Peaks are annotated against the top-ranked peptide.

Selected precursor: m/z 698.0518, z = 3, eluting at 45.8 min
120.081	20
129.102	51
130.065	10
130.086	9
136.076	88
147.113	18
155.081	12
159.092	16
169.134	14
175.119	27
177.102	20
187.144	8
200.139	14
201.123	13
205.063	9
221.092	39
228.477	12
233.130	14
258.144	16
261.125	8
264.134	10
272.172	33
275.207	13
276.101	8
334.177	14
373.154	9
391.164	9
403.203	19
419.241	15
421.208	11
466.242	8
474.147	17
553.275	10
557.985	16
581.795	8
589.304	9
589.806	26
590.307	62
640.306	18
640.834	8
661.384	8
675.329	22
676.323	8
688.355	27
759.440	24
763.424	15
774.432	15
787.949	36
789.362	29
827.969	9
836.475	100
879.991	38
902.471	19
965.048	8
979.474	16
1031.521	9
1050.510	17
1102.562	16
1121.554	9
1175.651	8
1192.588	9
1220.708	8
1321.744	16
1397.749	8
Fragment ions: y1 147.113, y2 275.207, y10 1220.708, y11 1321.744, y11 2+ 661.384, y13 2+ 759.440, y14 2+ 787.949, y15 2+ 836.475, y16 2+ 879.991, y18 2+ 965.048, b2 221.092, b3 334.177, b4 421.208, y1-H2O 129.102, y1-NH3 130.086, y15-NH3 2+ 827.969, internal-GLS 258.144, imm Y 136.076
What it could be:
* YGLSPGPVTESTRPVYLKK: very high, 99%
Mass error: -1.4 ppm; Bond coverage: 10 of 18; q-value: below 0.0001; Order not shown by the fragments: P7-V8, E10-L17
Probable second peptide in the scan: GM[+15.9949]AAAGNYAWVNR (2+, m/z 698.83): y1 175.119, b2 205.063, b3 276.101, y8 979.474, y9 1050.510, y10 1121.554, y11 1192.588

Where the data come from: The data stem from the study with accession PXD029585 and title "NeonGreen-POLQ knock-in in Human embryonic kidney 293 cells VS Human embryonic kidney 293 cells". The sample was prepared from Homo sapiens. Recorded for this sample: strain: HEK-293T; material: nuclear extract; extract: mNeonGreen-Trap immunoprecipitation. The sample was digested using trypsin. Instrument: Orbitrap Exploris 480 (fragmentation by HCD).